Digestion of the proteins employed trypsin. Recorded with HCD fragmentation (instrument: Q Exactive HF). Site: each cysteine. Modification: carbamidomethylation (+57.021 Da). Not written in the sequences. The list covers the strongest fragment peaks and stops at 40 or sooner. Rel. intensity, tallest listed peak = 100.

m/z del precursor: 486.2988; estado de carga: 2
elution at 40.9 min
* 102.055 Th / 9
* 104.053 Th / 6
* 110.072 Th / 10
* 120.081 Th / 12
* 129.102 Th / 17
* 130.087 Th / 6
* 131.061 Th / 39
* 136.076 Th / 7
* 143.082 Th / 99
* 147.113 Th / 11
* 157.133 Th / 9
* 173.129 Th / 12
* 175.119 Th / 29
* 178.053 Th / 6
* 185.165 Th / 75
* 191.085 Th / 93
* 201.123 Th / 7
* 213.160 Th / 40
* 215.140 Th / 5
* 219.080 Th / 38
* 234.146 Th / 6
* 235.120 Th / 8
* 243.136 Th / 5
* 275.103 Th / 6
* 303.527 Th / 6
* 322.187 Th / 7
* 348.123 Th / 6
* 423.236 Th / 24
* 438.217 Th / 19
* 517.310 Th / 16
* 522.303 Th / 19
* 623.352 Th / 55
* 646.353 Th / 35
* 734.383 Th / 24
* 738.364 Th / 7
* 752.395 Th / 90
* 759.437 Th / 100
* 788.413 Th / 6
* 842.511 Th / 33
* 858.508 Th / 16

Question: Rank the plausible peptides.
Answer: IVIEQTIR
Conf.: confident

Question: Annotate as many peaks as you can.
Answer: 175.119 [y1]; 517.310 [y4]; 646.353 [y5]; 759.437 [y6]; 858.508 [y7]; 213.160 [b2]; 185.165 [a2]; 102.055 [imm(E)]

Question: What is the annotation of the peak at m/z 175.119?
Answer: Ion: y1. m/z: 175.119. Corresponds to the last residue (R), charge 1+.

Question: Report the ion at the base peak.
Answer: m/z 759.437 is labelled y6, which refers to the last 6 residues (IEQTIR), charge 1+.

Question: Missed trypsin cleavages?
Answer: No.

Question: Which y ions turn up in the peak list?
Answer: y1, y4, y5, y6 and y7.